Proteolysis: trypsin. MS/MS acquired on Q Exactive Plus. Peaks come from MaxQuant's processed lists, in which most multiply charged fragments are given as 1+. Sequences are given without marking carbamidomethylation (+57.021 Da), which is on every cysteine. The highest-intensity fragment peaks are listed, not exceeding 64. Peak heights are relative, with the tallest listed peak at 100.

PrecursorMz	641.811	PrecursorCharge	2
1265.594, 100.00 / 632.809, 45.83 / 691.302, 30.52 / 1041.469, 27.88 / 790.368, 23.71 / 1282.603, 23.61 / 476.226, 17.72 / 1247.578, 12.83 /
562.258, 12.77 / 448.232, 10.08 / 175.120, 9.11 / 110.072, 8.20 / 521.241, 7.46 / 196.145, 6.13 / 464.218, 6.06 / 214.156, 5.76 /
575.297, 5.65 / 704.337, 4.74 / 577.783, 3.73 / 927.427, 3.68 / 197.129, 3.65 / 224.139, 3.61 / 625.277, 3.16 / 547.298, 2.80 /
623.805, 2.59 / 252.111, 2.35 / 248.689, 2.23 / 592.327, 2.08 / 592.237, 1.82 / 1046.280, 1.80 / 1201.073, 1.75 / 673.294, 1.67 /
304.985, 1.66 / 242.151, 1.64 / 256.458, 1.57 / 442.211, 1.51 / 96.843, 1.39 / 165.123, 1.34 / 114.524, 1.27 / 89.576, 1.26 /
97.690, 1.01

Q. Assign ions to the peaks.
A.
| m/z | ion |
|---|---|
| 175.120 | y1 +R |
| 562.258 | y5 |
| 691.302 | y6 +E |
| 790.368 | y7 +V |
| 927.427 | y8 +H |
| 464.218 | y8++ |
| 1041.469 | y10 +GG |
| 521.241 | y10++ |
| 577.783 | y11++ +L |
| 242.151 | b2 +QL |
| 592.327 | b6 |
| 673.294 | y6-H2O |
| 224.139 | b2-H2O |
| 476.226 | b5-NH3 |
| 575.297 | b6-NH3 |
| 704.337 | b7-NH3 |
| 214.156 | a2 |
| 632.809 | precursor-H2O++ |
| 252.111 | int. GGH |
| 110.072 | immonium H |

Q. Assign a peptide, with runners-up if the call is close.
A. QLGGHVEGSNER, probability 99%

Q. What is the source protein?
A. GMP synthase [glutamine-hydrolyzing] (guaA, A0A411IPQ4), residues 95 to 106 (not unique: other genes encoding it, 1).

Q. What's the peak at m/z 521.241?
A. m/z 521.241 is labelled y10++, which refers to the last 10 residues (GGHVEGSNER), charge 2+.